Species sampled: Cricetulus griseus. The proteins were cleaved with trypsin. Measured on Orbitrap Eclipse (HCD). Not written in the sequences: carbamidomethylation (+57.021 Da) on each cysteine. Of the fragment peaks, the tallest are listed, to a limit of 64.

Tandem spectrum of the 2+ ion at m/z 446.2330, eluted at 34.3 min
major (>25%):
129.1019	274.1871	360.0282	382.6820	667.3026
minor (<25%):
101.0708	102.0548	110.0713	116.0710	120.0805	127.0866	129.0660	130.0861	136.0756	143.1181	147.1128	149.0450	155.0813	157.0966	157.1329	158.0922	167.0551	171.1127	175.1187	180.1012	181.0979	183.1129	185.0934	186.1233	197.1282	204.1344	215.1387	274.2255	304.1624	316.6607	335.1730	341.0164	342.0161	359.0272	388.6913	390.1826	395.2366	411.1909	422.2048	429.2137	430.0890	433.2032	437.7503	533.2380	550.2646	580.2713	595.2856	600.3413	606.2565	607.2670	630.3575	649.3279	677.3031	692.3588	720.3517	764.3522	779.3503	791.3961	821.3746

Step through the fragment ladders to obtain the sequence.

The precursor appears at m/z 446.2330 with charge 2+; its neutral mass is 890.451 Da.

y ladder from the C-terminus, baseline water + proton = 19.018:
y1 147.1128: +128.0950 = K
y2 204.1344: +57.0216 = G
y3 335.1730: +131.0386 = M
y4 422.2048: +87.0318 = S
y5 550.2646: +128.0598 = Q
y6 649.3279: +99.0633 = V
From the final y ion to the whole peptide (MH+): 242.13 = tentatively E + L/I, or K + N, order unknown

Partial sequence: {242.13}VQSMGK.

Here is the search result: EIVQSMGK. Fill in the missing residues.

242.13 Da is EI, whose residues add up to 242.127.
The peptide's calculated mass is 890.453 Da.

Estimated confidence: very strong, 99%
Assigned peaks: 147.11 y1, 204.13 y2, 335.17 y3, 422.20 y4, 550.26 y5, 649.33 y6, 129.10 y1-18, 130.09 y1-17, 186.12 y2-18, 533.24 y5-17, 316.66 y6-17(2+), 102.05 a1, 215.14 a2, 101.07 immonium Q